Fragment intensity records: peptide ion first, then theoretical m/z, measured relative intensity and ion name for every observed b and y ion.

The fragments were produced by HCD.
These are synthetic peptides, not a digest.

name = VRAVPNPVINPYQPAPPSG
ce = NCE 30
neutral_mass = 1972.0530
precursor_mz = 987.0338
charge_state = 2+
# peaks
> 260.124(9) y3
> 357.177(100) y4
> 426.282(3) b4
> 525.267(13) y6
> 637.378(3) b6
> 653.325(1) y7
> 724.904(3) b13++
> 773.430(1) b14++
> 833.499(3) b8
> 913.441(2) y9
> 946.583(8) b9
> 1060.626(9) b10
> 1320.742(4) b12
> 1448.801(15) b13
> 1616.891(23) b15

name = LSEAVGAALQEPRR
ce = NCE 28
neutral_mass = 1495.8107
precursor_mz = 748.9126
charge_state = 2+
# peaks
> 175.119(55) y1
> 201.123(41) b2
> 330.166(9) b3
> 401.203(36) b4
> 428.273(99) y3
> 435.251(8) y7++
> 499.281(20) y9++
> 500.271(14) b5
> 548.815(10) y10++
> 557.315(12) y4
> 584.333(100) y11++
> 648.855(45) y12++
> 685.374(26) y5
> 692.371(26) y13++
> 699.367(18) b8
> 798.458(16) y6
> 812.451(10) b9
> 869.495(15) y7
> 940.532(16) y8
> 997.554(35) y9
> 1069.552(26) b11
> 1096.622(12) y10
> 1322.706(22) b13

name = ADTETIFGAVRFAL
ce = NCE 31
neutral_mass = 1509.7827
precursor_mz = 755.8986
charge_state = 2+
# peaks
> 187.071(5) b2
> 288.119(13) b3
> 417.162(6) b4
> 506.309(13) y4
> 518.209(10) b5
> 605.377(10) y5
> 676.414(9) y6
> 733.436(52) y7
> 880.504(100) y8
> 993.588(25) y9
> 1094.636(25) y10
> 1161.590(6) b11
> 1223.678(6) y11

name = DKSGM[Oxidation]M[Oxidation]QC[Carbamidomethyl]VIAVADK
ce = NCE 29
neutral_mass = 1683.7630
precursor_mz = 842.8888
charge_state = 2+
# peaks
> 147.113(32) y1
> 244.129(28) b2
> 262.140(44) y2
> 331.161(9) b3
> 333.177(100) y3
> 432.245(40) y4
> 503.282(56) y5
> 535.218(19) b5
> 591.751(16) b10++
> 616.366(22) y6
> 627.270(18) b11++
> 676.804(5) b12++
> 715.435(6) y7
> 721.328(9) y13++
> 785.375(16) y14++
> 875.466(16) y8
> 1069.411(14) b9
> 1150.559(6) y10
> 1182.495(20) b10
> 1253.532(17) b11
> 1352.601(10) b12
> 1538.665(6) b14

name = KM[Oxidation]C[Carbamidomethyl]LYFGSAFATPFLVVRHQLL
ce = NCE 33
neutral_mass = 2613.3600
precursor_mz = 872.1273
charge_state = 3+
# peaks
> 132.102(12) y1
> 245.186(9) y2
> 276.138(9) b2
> 430.196(4) b6++
> 458.706(5) b7++
> 502.222(9) b8++
> 510.303(8) y4
> 537.741(7) b9++
> 549.252(11) b4
> 562.851(4) y9++
> 611.275(8) b10++
> 611.377(62) y10++
> 661.901(11) y11++
> 666.405(17) y5
> 697.318(8) b12++
> 712.316(19) b5
> 765.473(37) y6
> 859.384(9) b6
> 864.541(46) y7
> 878.499(7) y16++
> 916.406(4) b7
> 977.625(34) y8
> 1003.438(6) b8
> 1074.475(28) b9
> 1124.694(14) y9
> 1221.747(100) y10
> 1292.580(4) b11
> 1322.794(8) y11
> 1393.831(4) y12